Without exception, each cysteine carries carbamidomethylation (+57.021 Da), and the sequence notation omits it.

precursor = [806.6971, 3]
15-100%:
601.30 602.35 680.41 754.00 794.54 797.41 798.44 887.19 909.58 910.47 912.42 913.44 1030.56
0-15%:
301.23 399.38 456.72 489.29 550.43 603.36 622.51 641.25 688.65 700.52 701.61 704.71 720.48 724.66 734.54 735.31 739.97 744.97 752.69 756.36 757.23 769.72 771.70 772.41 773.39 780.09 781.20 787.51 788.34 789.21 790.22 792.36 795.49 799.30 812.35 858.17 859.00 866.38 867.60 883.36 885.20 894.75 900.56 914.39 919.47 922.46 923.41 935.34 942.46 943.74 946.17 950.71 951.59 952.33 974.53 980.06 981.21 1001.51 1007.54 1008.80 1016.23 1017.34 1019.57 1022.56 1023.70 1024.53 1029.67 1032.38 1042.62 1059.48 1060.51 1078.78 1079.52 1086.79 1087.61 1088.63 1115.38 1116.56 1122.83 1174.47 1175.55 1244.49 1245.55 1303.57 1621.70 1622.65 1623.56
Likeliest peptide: DKDPNADMEVEDFDPVPEISR, 99%
Mods: none | Formula: C102H156N26O40S | Precursor mass error: +0.1 ppm | Share of listed intensity explained: 54% | Bond coverage: 12 of 20 | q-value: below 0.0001 | Observed mass: 2417.069 Da | Order not shown by the fragments: D1-D3, P4-A6, P15-V16, P17-E18, I19-R21
Peak annotations: y7 = 797.41; y5 = 601.30; b16²⁺ = 909.58; y7 13C = 798.44; b13²⁺ = 754.00; y8 = 912.42; b8 = 887.19; y5 13C = 602.35; b12²⁺ = 680.41; y18²⁺ = 1030.56; y8 13C = 913.44; y7²⁺ = 399.38; b9 = 1016.23; b6 = 641.25; b10 = 1115.38; b19²⁺ or y19-H2O²⁺ = 1078.78; b16-H2O²⁺ = 900.56; b7 = 756.36; b14 = 1621.70; b9 13C = 1017.34; b11 = 1244.49; b10 13C = 1116.56; y8²⁺ = 456.72; b14 13C = 1622.65; b18²⁺ = 1022.56; b11 13C = 1245.55; b7 13C = 757.23; y10 = 1174.47; y9 = 1059.48; y11 = 1303.57

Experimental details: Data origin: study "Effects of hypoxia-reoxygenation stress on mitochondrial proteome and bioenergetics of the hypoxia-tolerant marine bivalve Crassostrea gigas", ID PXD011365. Species: Magallana gigas. Digestion enzyme: trypsin. Fragment m/z values are accurate only to about 0.5.